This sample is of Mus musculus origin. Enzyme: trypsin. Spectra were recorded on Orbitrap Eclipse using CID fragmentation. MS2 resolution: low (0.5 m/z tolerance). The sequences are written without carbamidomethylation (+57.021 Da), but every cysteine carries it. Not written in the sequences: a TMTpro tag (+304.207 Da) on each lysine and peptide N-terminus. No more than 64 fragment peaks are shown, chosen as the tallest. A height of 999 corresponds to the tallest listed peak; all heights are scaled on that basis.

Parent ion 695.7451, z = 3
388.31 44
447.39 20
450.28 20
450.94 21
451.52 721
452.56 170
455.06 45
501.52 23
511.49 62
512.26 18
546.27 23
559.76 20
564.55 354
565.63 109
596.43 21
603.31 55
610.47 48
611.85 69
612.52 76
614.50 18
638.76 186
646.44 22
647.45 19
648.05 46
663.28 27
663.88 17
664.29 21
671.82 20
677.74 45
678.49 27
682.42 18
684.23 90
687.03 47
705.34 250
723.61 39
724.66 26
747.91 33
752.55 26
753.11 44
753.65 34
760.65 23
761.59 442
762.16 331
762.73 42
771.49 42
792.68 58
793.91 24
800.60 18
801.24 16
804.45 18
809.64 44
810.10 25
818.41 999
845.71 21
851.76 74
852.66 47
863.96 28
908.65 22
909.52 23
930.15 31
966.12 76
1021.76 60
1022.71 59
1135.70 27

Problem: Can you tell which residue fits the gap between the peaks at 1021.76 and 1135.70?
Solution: Between the peaks lies a gap of 113.94, matching asparagine (N), for which the residue mass is 114.04.

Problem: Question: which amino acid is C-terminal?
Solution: Lysine, written K.

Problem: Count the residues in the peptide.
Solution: 14 residues long.

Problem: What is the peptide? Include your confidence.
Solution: AAYLQGLNSADLLK
Reliability: 0.99

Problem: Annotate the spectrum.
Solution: 447.39 [b2] | 451.52 [y1] | 452.56 [y1 isotope] | 511.49 [b7++] | 564.55 [y2] | 565.63 [y2 isotope] | 610.47 [b3] | 638.76 [b10-H2O++] | 677.74 [y3] | 705.34 [b11++] | 723.61 [b4] | 761.59 [b12++] | 792.68 [y4] | 818.41 [b13++] | 845.71 [y5-H2O] | 851.76 [b5] | 852.66 [b5 isotope] | 908.65 [b6] | 1021.76 [b7] | 1135.70 [b8]

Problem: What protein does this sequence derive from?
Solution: Myosin-2 (Myh2, G3UW82), residues 387 to 400.

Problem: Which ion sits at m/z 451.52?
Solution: The peak at m/z 451.52 belongs to y1, i.e. the last residue (K), charge 1+.

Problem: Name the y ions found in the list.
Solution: y1, y2, y3 and y4.